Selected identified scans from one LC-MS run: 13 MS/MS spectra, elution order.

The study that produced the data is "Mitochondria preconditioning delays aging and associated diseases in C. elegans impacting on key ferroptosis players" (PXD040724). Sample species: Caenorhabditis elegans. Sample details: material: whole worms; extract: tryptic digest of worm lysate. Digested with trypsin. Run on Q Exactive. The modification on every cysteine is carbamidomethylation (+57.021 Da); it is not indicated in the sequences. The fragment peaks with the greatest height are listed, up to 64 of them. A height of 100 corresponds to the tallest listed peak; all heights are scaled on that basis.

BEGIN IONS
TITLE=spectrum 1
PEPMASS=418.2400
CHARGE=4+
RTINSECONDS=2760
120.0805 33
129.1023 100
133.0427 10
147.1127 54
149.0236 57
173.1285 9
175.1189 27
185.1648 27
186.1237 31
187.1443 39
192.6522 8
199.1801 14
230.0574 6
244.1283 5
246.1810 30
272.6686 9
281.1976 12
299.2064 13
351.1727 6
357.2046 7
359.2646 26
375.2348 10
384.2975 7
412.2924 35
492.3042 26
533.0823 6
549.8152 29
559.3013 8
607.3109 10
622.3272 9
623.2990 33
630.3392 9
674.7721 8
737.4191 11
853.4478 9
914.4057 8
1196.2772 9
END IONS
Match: GKLICDGRPASGVLVK (prob. 0.99)
From protein: Transthyretin-like family protein (ttr-6, O17345); Protein's organism: Caenorhabditis elegans; Measured neutral mass: 1668.931 Da; Stretches of unproven order: G1-K2, G7-V13
Marked peaks: [(129.1023, "y1-H2O"), (133.0427, "Imm-C(cam)"), (147.1127, "y1"), (186.1237, "b2"), (244.1283, "internal SGV"), (246.1810, "y2"), (281.1976, "b3-H2O"), (299.2064, "b3"), (359.2646, "y3"), (384.2975, "a4"), (412.2924, "b4"), (492.3042, "y10^2"), (549.8152, "y11^2")]

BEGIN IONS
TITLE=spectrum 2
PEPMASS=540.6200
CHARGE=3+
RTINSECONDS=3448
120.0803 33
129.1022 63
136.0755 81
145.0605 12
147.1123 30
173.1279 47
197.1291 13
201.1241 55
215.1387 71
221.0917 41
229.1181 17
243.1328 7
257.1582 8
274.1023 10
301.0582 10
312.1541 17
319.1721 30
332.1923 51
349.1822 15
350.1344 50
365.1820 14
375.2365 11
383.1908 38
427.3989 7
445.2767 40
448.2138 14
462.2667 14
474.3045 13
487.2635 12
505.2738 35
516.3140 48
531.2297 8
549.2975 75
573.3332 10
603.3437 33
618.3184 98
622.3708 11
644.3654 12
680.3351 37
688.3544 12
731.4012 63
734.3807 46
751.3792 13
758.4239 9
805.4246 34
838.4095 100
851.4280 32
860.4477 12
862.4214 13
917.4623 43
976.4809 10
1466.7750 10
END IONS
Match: KAGFTLEDNQALGQK (prob. 0.99)
From protein: Aminopeptidase ltah-1.1 (ltah-1.1, G5EFT4); Protein's organism: Caenorhabditis elegans; Measured neutral mass: 1618.838 Da; Stretches of unproven order: K1-G3, F4-T5, L6-D8, G13-Q14
Marked peaks: [(120.0803, "b3-H2O^2"), (129.1022, "y1-H2O"), (147.1123, "y1"), (257.1582, "b3"), (332.1923, "y3"), (445.2767, "y4"), (487.2635, "b5-H2O"), (505.2738, "b5"), (516.3140, "y5"), (644.3654, "y6"), (758.4239, "y7"), (862.4214, "b8"), (976.4809, "b9")]

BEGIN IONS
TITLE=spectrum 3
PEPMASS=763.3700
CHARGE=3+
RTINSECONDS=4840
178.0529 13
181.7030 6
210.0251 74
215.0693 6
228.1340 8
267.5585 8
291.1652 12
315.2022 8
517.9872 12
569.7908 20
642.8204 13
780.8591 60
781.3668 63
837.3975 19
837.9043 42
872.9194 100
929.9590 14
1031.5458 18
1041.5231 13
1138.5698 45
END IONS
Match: ASASNLAISGYDPYKSASVDGSK (prob. 0.90)
From protein: V-type proton ATPase subunit S1 (vha-19, Q9TYW1); Protein's organism: Caenorhabditis elegans; Measured neutral mass: 2287.088 Da; Stretches of unproven order: A1-L6, S9-D12, Y14-D20, G21-K23
Marked peaks: [(228.1340, "internal NL"), (291.1652, "y3"), (569.7908, "y11^2"), (780.8591, "y15^2"), (781.3668, "y15^2 13C"), (837.3975, "y16^2"), (872.9194, "y17^2"), (1041.5231, "y10"), (1138.5698, "y11")]

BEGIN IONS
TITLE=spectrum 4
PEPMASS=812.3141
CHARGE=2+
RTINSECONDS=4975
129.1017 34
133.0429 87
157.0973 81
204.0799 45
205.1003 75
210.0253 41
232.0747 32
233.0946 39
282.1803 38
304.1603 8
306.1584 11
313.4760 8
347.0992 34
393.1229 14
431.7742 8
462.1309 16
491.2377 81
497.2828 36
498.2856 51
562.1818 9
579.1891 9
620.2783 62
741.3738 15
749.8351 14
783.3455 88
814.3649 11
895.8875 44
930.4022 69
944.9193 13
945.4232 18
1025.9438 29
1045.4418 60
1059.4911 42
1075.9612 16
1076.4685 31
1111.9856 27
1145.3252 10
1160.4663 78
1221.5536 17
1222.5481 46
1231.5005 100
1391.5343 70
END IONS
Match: TMCADDFYEGQMR (prob. 0.99)
From protein: Uridine and thymidine phosphorylase (upp-1, Q23588); Protein's organism: Caenorhabditis elegans; Measured neutral mass: 1622.614 Da; Stretches of unproven order: T1-M2, G10-Q11, M12-R13
Marked peaks: [(133.0429, "Imm-C(cam)"), (204.0799, "internal CA-CO"), (205.1003, "a2"), (232.0747, "internal CA"), (233.0946, "b2"), (306.1584, "y2"), (347.0992, "internal CAD"), (393.1229, "b3"), (462.1309, "internal CADD"), (491.2377, "y4"), (579.1891, "b5"), (620.2783, "y5"), (783.3455, "y6"), (930.4022, "y7"), (1045.4418, "y8"), (1160.4663, "y9"), (1231.5005, "y10"), (1391.5343, "y11")]

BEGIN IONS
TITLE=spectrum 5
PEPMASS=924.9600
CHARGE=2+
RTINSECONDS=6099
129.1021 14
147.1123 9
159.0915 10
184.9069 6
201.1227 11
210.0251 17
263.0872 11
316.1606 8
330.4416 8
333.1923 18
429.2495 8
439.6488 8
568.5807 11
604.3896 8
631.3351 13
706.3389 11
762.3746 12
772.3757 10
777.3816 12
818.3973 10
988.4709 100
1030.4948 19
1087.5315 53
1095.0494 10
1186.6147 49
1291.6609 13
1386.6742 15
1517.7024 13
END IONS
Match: MMVTSLVVPNAGDQGTTK (prob. 0.90)
From protein: COP9 signalosome complex subunit 2 (csn-2, O01422); Protein's organism: Caenorhabditis elegans; Measured neutral mass: 1847.905 Da; Stretches of unproven order: V3-L6, P9-N10, G12-T17
Marked peaks: [(129.1021, "y1-H2O"), (147.1123, "y1"), (201.1227, "internal VT"), (263.0872, "b2"), (706.3389, "y7"), (762.3746, "b7"), (777.3816, "y8"), (988.4709, "y10"), (1087.5315, "y11"), (1186.6147, "y12")]

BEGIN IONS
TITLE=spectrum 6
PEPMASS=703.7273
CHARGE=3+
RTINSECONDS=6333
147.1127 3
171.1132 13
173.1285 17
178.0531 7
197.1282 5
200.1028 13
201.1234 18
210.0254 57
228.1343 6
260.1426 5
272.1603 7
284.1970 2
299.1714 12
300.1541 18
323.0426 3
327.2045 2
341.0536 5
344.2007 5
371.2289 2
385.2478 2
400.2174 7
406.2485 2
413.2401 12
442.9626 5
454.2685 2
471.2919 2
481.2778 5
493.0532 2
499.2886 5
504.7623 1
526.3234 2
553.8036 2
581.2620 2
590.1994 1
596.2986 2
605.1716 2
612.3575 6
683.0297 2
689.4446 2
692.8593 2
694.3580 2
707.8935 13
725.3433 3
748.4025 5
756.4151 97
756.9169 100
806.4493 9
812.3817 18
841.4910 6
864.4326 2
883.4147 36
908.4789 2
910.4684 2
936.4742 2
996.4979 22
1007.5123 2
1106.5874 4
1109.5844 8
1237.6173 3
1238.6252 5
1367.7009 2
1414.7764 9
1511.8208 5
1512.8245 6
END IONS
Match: SLAQVVPPGSQNIEIAVMKK (prob. 0.90)
From protein: Proteasome subunit alpha type-7 (pas-4, Q95005); Protein's organism: Caenorhabditis elegans; Measured neutral mass: 2108.160 Da; Stretches of unproven order: S1-L2, P8-E14, I15-V17, M18-K19
Marked peaks: [(147.1127, "y1"), (173.1285, "a2"), (201.1234, "b2"), (272.1603, "b3"), (284.1970, "internal IAV"), (299.1714, "internal AQV"), (327.2045, "internal QVV"), (400.2174, "b4"), (406.2485, "y3"), (413.2401, "internal EIAV"), (471.2919, "a5"), (481.2778, "b5-H2O"), (499.2886, "b5"), (689.4446, "y6"), (707.8935, "y13^2"), (756.4151, "y14^2"), (756.9169, "y14^2 13C"), (1414.7764, "y13"), (1511.8208, "y14"), (1512.8245, "y14 13C")]

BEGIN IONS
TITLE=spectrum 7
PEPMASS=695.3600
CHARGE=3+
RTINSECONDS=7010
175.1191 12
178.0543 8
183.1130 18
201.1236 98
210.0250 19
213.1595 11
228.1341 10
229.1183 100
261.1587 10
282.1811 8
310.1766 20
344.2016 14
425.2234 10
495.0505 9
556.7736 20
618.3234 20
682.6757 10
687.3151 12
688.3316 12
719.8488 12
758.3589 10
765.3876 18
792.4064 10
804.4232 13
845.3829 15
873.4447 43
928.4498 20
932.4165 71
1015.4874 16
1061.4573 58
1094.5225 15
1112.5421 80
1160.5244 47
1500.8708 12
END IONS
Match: KVSDCVLAVPSYFTDVQR (prob. 0.90)
From protein: Heat shock protein 110 (hsp-110, Q05036); Protein's organism: Caenorhabditis elegans; Measured neutral mass: 2083.058 Da; Stretches of unproven order: K1-A8, T14-Q17
Marked peaks: [(175.1191, "y1"), (556.7736, "y9^2"), (618.3234, "y5"), (765.3876, "y6"), (873.4447, "b8"), (928.4498, "y7"), (1015.4874, "y8"), (1094.5225, "y9-H2O"), (1112.5421, "y9")]
Probable second peptide in the scan: EVVESSAFDMFK [z=2] - b2 229.1183, y3 425.2234, y5 687.3151, y6 758.3589, y7 845.3829, y8 932.4165, y9 1061.4573, y10 1160.5244

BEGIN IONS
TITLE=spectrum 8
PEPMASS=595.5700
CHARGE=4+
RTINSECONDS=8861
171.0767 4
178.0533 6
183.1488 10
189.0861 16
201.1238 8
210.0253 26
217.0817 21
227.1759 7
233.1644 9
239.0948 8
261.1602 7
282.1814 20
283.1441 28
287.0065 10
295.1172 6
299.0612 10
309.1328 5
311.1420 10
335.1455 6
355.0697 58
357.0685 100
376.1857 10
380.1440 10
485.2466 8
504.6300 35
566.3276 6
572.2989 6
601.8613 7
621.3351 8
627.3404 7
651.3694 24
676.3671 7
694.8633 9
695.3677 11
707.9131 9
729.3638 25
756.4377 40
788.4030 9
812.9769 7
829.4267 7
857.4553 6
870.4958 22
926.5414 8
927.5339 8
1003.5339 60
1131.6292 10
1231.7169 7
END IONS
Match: TDYFLDLPLAVKPFGAIHAYK (prob. 0.90)
From protein: Ubiquitin carboxyl-terminal hydrolase 47 (CELE_T05H10.1, Q22240); Protein's organism: Caenorhabditis elegans; Measured neutral mass: 2378.251 Da; Stretches of unproven order: T1-D2, F4-L5, A10-V11, P13-K21
Marked peaks: [(189.0861, "a2"), (217.0817, "b2"), (282.1814, "internal PLA"), (376.1857, "internal FLD"), (380.1440, "b3"), (485.2466, "internal IHAY"), (504.6300, "y14^3"), (651.3694, "y12^2"), (707.9131, "y13^2"), (756.4377, "y14^2"), (812.9769, "y15^2"), (870.4958, "y16^2"), (1003.5339, "y9"), (1131.6292, "y10")]

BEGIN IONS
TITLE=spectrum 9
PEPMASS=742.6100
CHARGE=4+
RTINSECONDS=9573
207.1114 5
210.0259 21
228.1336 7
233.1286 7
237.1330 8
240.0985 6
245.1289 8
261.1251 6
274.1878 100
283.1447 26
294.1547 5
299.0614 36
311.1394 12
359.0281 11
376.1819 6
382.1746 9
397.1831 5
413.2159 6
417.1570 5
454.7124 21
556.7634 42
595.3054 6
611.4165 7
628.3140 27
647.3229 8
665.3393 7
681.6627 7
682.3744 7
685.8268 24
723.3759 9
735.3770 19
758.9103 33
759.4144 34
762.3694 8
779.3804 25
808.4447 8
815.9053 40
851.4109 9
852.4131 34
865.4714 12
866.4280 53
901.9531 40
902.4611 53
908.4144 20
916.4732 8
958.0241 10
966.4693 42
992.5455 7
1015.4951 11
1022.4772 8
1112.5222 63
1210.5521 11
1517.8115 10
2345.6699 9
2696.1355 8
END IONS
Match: VHGLNGSNEQEATFLDMFFEGVRDVR (prob. 0.90)
Measured neutral mass: 2966.411 Da; Stretches of unproven order: V1-H2, L4-S7, F14-L15, M17-D24, V25-R26
Marked peaks: [(228.1336, "internal LN"), (237.1330, "b2"), (274.1878, "y2"), (294.1547, "b3"), (454.7124, "b9^2"), (628.3140, "y10^2"), (647.3229, "b7-H2O"), (665.3393, "b7"), (685.8268, "y11^2"), (779.3804, "b8"), (815.9053, "y13^2"), (866.4280, "y14^2"), (901.9531, "y15^2"), (902.4611, "y15^2 13C"), (908.4144, "b9"), (966.4693, "y16^2")]

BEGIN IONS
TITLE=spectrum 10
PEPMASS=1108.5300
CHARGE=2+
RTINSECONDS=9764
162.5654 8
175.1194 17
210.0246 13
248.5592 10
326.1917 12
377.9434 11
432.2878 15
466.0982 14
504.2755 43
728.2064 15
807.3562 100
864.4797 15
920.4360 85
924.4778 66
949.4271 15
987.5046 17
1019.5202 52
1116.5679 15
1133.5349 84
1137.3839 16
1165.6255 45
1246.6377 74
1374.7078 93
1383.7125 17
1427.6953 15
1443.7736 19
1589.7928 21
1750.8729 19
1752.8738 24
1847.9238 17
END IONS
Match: TESFYDVQLNVLGMDSLER (prob. 0.90)
From protein: Ubiquitin carboxyl-terminal hydrolase 7 (math-33, Q7JKC3); Protein's organism: Caenorhabditis elegans; Measured neutral mass: 2215.045 Da; Stretches of unproven order: T1-V7, L9-N10, G13-D15, S16-E18
Marked peaks: [(175.1194, "y1"), (504.2755, "y4"), (807.3562, "y7"), (920.4360, "y8"), (1019.5202, "y9"), (1246.6377, "y11"), (1374.7078, "y12")]

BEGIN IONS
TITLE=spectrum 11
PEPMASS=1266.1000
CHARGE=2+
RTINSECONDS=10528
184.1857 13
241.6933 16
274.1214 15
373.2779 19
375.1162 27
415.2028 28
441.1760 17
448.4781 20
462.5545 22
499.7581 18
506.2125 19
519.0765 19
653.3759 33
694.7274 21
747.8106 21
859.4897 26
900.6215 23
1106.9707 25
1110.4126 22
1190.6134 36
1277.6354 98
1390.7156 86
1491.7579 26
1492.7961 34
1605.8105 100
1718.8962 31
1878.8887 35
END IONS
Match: MTCLFCLNTLSEAMTQEQILK (prob. 0.90)
From protein: Probable serine/threonine-protein phosphatase PP2A regulatory subunit (paa-1, Q09543); Protein's organism: Caenorhabditis elegans; Measured neutral mass: 2530.185 Da; Stretches of unproven order: M1-L4, F5-C6, E12-M14, T15-Q18, I19-K21
Marked peaks: [(274.1214, "internal CL"), (373.2779, "y3"), (375.1162, "b3-H2O"), (506.2125, "b4"), (859.4897, "y7"), (1190.6134, "y10"), (1277.6354, "y11"), (1390.7156, "y12"), (1491.7579, "y13"), (1605.8105, "y14"), (1718.8962, "y15")]

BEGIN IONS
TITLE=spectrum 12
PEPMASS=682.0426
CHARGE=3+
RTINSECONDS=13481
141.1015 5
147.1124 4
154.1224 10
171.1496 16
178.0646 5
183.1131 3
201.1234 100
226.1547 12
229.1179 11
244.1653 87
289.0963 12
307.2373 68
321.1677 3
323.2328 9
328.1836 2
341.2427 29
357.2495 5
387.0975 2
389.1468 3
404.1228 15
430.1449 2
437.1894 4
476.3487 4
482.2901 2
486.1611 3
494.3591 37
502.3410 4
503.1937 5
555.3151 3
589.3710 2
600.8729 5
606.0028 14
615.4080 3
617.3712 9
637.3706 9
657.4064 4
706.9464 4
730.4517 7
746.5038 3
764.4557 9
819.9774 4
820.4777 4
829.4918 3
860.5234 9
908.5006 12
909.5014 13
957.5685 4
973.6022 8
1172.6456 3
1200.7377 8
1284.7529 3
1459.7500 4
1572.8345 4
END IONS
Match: DICQDVLNLLDKFLIPK (prob. 0.99)
From protein: 14-3-3-like protein 2 (ftt-2, Q20655); Protein's organism: Caenorhabditis elegans; Measured neutral mass: 2043.106 Da; Stretches of unproven order: D1-I2, N8-L9, D11-L14
Marked peaks: [(147.1124, "y1"), (201.1234, "a2"), (226.1547, "y2-H2O"), (229.1179, "b2"), (244.1653, "y2"), (289.0963, "internal CQ"), (328.1836, "internal DVL"), (357.2495, "y3"), (389.1468, "b3"), (404.1228, "internal CQD"), (502.3410, "internal KFLI"), (503.1937, "internal CQDV"), (600.8729, "y10^2"), (606.0028, "y15^3"), (657.4064, "y11^2"), (706.9464, "y12^2"), (764.4557, "y13^2"), (819.9774, "y14-NH3^2"), (820.4777, "y14-NH3^2 13C"), (860.5234, "y7"), (908.5006, "y15^2"), (973.6022, "y8"), (1200.7377, "y10")]

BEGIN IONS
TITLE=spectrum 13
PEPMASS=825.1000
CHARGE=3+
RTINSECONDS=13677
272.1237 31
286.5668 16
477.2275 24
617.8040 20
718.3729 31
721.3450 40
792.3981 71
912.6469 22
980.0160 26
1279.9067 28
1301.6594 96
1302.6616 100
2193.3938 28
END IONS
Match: GDVVALYLPMIPELAVAMLACAR (prob. 0.90)
From protein: Acetyl-coenzyme A synthetase (acs-19, Q18496); Protein's organism: Caenorhabditis elegans; Measured neutral mass: 2472.278 Da; Stretches of unproven order: G1-V3, V4-Y7, L8-I11, P12-V16, M18-L19, A20-R23
Marked peaks: [(272.1237, "b3"), (477.2275, "y4"), (718.3729, "b7"), (721.3450, "y6"), (792.3981, "y7"), (1301.6594, "y12"), (1302.6616, "y12 13C")]